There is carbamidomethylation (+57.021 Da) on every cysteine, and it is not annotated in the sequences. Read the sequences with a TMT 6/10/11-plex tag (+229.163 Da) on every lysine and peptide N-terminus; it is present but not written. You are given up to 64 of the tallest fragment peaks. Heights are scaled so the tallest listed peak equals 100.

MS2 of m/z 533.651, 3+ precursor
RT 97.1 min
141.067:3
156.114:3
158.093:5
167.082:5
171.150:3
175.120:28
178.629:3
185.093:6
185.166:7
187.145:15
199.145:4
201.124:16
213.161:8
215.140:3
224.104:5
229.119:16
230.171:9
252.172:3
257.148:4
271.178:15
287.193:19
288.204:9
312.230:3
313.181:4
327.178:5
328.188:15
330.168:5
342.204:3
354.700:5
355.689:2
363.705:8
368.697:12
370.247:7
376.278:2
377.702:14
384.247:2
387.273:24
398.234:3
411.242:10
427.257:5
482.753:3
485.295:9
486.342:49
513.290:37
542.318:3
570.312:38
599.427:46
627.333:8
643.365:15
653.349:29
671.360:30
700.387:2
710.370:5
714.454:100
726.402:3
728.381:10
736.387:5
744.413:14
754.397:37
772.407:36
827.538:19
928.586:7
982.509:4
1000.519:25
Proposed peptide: GPEGTTIDIVVLR
Estimated probability: 99%
Alternatives: n/a
Modifications: only the fixed ones; Formula: C68[13C]4H124N17[15N]O22; Theoretical neutral mass: 1597.9242 Da; Intensity explained: 84%; Bond coverage: 12 of 12
Fragment annotation:
141.067:3 (?)
156.114:3 (?)
158.093:5 (y1-NH3)
167.082:5 (?)
171.150:3 (int. VV-CO)
175.120:28 (y1)
178.629:3 (?)
185.093:6 (?)
185.166:7 (int. IV-CO)
187.145:15 (int. TI-CO)
199.145:4 (int. VV)
201.124:16 (int. ID-CO)
213.161:8 (int. IV)
215.140:3 (int. TI)
224.104:5 (?)
229.119:16 (int. ID)
230.171:9 (cleaved tag)
252.172:3 (?)
257.148:4 (?)
271.178:15 (y2-NH3)
287.193:19 (b1)
288.204:9 (y2)
312.230:3 (int. IVV)
313.181:4 (?)
327.178:5 (?)
328.188:15 (int. DIV)
330.168:5 (int. TID)
342.204:3 (int. IDI)
354.700:5 (?)
355.689:2 (?)
363.705:8 (?)
368.697:12 (?)
370.247:7 (y3-NH3)
376.278:2 (?)
377.702:14 (?)
384.247:2 (b2)
387.273:24 (y3)
398.234:3 (?)
411.242:10 (?)
427.257:5 (int. DIVV)
482.753:3 (?)
485.295:9 (a3)
486.342:49 (y4)
513.290:37 (b3)
542.318:3 (a4)
570.312:38 (b4)
599.427:46 (y5)
627.333:8 (?)
643.365:15 (a5)
653.349:29 (b5-H2O)
671.360:30 (b5)
700.387:2 (?)
710.370:5 (?)
714.454:100 (y6)
726.402:3 (?)
728.381:10 (?)
736.387:5 (?)
744.413:14 (a6)
754.397:37 (b6-H2O)
772.407:36 (b6)
827.538:19 (y7)
928.586:7 (y8)
982.509:4 (b8-H2O)
1000.519:25 (b8)

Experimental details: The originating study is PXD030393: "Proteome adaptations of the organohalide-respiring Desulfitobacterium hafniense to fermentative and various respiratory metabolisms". The sample material stems from Desulfitobacterium hafniense DCB-2. Conditions of this sample: strain: DCB-2; material: cells; extract: OFF-Gel peptide fraction; fraction: 01. Digestion protease: trypsin. The mass spectrometer used was Orbitrap Fusion Lumos, with HCD as the fragmentation method.